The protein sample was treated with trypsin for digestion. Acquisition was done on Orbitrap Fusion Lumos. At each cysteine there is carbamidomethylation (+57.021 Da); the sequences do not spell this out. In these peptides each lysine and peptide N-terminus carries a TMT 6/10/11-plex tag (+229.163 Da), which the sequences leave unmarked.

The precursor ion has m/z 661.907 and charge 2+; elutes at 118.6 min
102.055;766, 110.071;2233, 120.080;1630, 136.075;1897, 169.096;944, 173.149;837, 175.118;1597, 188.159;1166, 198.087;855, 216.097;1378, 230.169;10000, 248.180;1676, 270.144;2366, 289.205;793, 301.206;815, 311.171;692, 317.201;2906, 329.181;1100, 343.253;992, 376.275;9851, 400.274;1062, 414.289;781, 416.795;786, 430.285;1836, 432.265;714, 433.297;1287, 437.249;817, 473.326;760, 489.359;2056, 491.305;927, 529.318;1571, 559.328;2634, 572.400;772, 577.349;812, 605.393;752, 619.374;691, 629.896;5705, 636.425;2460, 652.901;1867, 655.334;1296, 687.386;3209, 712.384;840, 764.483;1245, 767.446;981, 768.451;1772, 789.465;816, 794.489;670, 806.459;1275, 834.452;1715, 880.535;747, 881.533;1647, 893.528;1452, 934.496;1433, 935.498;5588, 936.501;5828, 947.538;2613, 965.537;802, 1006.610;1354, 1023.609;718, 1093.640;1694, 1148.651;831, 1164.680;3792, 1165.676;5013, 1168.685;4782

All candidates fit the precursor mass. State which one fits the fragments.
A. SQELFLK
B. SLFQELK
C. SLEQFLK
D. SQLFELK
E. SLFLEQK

C, which is SLEQFLK. Matches among the b and y ions: 8 for A, 9 for B, 12 for C, 6 for D and 7 for E.

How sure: 99%
Peak annotations: 102.055 [immonium E]; 120.080 [immonium F]; 230.169 [cleaved tag]; 289.205 [a1]; 317.201 [b1]; 376.275 [y1]; 430.285 [b2]; 489.359 [y2]; 559.328 [b3]; 636.425 [y3]; 652.901 [p-H2O(2+)]; 687.386 [b4]; 764.483 [y4]; 806.459 [a5]; 834.452 [b5]; 893.528 [y5]; 947.538 [b6]; 1006.610 [y6]